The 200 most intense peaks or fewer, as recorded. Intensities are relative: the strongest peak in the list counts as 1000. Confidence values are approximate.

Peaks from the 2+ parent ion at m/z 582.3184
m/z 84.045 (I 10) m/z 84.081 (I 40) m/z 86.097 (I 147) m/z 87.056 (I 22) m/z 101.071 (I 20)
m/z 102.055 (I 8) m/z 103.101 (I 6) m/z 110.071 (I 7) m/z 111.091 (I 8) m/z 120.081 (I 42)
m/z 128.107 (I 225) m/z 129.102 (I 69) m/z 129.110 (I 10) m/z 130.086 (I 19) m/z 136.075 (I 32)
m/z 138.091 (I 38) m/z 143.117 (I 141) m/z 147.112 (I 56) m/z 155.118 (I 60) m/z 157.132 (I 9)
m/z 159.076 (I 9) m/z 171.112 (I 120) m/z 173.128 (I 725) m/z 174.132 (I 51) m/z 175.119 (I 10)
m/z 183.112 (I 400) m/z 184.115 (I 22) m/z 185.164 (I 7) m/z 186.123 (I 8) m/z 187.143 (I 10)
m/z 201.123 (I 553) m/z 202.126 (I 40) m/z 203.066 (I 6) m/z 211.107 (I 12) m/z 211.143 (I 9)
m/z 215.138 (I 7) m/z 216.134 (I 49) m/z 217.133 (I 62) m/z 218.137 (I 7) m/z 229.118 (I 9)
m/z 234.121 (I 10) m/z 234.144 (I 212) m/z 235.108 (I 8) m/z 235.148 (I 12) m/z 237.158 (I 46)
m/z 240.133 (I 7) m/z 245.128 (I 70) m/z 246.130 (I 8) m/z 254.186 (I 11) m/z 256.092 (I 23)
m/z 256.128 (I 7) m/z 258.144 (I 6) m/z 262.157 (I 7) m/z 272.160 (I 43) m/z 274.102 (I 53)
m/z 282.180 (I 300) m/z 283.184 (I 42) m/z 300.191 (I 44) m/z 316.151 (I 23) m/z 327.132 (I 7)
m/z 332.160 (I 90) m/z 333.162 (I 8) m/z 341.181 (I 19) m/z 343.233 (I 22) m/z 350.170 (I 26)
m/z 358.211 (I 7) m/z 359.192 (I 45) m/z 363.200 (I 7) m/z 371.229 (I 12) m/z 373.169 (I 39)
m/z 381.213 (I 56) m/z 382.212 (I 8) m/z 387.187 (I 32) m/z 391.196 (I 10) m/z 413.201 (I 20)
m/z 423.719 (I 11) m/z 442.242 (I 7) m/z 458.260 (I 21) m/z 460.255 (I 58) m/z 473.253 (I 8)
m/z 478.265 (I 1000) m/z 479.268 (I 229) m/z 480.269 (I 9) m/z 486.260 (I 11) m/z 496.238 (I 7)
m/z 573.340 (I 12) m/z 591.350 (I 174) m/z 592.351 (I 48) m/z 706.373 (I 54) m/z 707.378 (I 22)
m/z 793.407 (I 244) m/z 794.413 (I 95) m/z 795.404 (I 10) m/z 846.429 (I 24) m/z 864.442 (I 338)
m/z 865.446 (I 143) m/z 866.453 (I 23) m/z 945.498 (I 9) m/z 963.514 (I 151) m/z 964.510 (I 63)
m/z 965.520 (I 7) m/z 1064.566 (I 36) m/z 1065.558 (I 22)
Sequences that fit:
1. VTVASDIPFSK (prob. 0.99)
Chemical formula: C53H86N12O17
Precursor error: -1.0 ppm
Backbone bonds with an ion: 10 of 10
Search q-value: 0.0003
Precursor neutral mass: 1162.622 Da
Residues the ladder does not order: none
Labelled peaks: y1 at 147.112 | y2 at 234.144 | y3 at 381.213 | y4 at 478.265 | y5 at 591.350 | y6 at 706.373 | y7 at 793.407 | y8 at 864.442 | y9 at 963.514 | y10 at 1064.566 | b2 at 201.123 | b3 at 300.191 | b4 at 371.229 | b5 at 458.260 | y1-H2O at 129.102 | y1-NH3 at 130.086 | y2-H2O at 216.134 | y3-H2O at 363.200 | y4-H2O at 460.255 | y5-H2O at 573.340 | y8-H2O at 846.429 | y8-H2O^2 at 423.719 | y9-H2O at 945.498 | y9-H2O^2 at 473.253 | b2-H2O at 183.112 | b3-H2O at 282.180 | a2 at 173.128 | a4 at 343.233 | int. VA-CO at 143.117 | int. AS at 159.076 | int. VA at 171.112 | int. SD at 203.066 | int. IP at 211.143 | int. PF-CO at 217.133 | int. DI at 229.118 | int. FS at 235.108 | int. VAS-H2O at 240.133 | int. PF at 245.128 | int. ASD-H2O at 256.092 | int. VAS at 258.144 | int. TVA at 272.160 | int. ASD at 274.102 | int. SDI at 316.151 | int. PFS at 332.160 | int. IPF at 358.211 | int. TVAS at 359.192 | int. VASD at 373.169 | int. ASDI at 387.187 | int. SDIP at 413.201 | immonium K-NH3 at 84.081 | immonium L/I at 86.097 | immonium F at 120.081 | a2 M+1 at 174.132 | b2-H2O M+1 at 184.115 | b2 M+1 at 202.126 | int. PF-CO M+1 at 218.137 | y2 M+1 at 235.148 | int. PF M+1 at 246.130 | b3-H2O M+1 at 283.184 | int. PFS M+1 at 333.162 | y3 M+1 at 382.212 | y4 M+1 at 479.268 | y4 M+2 at 480.269 | y5 M+1 at 592.351 | y6 M+1 at 707.378 | y7 M+1 at 794.413 | y8 M+1 at 865.446 | y8 M+2 at 866.453 | y9 M+1 at 964.510 | y9 M+2 at 965.520

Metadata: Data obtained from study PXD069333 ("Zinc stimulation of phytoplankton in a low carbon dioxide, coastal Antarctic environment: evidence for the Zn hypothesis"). Sample details: organism: marine phytoplankton community (marine metagenome); material: seawater particulate biomass on GFF filter; setting: coastal Antarctic surface ocean, shipboard incubation; treatment: iron + zinc. Digestion of the proteins employed trypsin. Spectra from Orbitrap Fusion.